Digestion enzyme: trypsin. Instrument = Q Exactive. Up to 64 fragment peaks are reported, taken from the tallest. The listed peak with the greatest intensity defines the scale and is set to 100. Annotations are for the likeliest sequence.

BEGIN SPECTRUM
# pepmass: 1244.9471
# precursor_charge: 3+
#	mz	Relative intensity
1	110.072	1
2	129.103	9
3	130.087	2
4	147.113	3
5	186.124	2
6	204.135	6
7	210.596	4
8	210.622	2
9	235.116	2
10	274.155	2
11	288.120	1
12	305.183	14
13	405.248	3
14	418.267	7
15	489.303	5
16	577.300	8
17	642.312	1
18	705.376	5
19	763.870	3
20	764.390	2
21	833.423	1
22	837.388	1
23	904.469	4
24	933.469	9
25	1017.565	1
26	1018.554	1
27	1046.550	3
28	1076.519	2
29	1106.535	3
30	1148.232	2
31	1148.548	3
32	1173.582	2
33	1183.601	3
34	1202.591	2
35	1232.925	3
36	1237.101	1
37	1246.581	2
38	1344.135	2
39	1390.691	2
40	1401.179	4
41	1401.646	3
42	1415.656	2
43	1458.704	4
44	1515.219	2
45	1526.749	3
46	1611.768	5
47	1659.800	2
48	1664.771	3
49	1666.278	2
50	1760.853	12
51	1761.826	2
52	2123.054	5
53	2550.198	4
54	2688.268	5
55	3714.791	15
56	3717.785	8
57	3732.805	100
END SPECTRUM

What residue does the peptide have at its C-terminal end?
Residue: lysine (K).

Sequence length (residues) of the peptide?
34 residues long.

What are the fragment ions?
Imm-H: 110.072
y1-H2O: 129.103
y1-NH3: 130.087
y1: 147.113
y2-H2O: 186.124
y2: 204.135
b2-H2O: 274.155
internal SEA: 288.120
y3: 305.183
b3: 405.248
y4: 418.267
y5: 489.303
b5: 577.300
y7: 705.376
y14 2+: 763.870
y8: 833.423
y9: 904.469
b8: 933.469
y10: 1017.565
a9: 1018.554
b9: 1046.550
b10: 1183.601
y22-H2O 2+: 1202.591
b22 2+: 1237.101
y25 2+: 1344.135
y14: 1526.749
b15: 1611.768
y31 2+: 1664.771
y16: 1760.853
y24: 2550.198
precursor: 3732.805

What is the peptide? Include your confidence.
KYLGDQIDIHAGGQDLTFPHHENEIAQSEALTGK
Est. probability: 0.99

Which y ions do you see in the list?
y1, y2, y3, y4, y5, y7, y8, y9, y10, y14, y16, y24, y25 and y31.